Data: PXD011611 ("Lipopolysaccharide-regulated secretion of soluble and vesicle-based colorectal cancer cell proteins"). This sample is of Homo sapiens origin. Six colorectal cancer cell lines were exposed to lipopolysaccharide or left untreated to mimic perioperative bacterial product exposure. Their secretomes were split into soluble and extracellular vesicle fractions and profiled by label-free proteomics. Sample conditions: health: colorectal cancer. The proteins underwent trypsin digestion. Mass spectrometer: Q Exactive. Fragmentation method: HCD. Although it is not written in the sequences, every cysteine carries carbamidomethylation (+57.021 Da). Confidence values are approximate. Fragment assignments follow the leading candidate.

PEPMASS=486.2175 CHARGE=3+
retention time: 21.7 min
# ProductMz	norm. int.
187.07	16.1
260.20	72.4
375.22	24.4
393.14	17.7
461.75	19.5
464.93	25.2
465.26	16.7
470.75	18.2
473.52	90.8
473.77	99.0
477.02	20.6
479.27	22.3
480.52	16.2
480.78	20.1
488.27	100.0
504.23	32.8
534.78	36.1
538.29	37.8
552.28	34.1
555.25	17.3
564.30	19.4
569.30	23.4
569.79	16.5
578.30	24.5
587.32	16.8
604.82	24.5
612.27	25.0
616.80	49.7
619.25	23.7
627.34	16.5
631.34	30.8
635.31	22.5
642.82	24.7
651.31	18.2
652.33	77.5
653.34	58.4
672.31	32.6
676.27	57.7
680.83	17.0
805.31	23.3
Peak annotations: 260.20 y(2) | 375.22 y(3) | 393.14 internal-NYD | 504.23 b(4) | 538.29 y(4) | 555.25 b(5)-CH4SO | 612.27 b(6)-CH4SO | 619.25 b(5) | 635.31 y(5)-NH3 | 652.33 y(5) | 676.27 b(6) | 805.31 b(7)
Best candidate: M(+15.99)RAEDGENYDIK
Estimated confidence: confident, 99%
Mods: oxidation on M1 | Elemental formula: C59H93N17O24S | Theoretical neutral mass: 1455.6300 Da | Mass error: +0.5 ppm | Share of listed intensity explained: 32% | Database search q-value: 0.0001 | Order taken from the database: M1-E4, I11-K12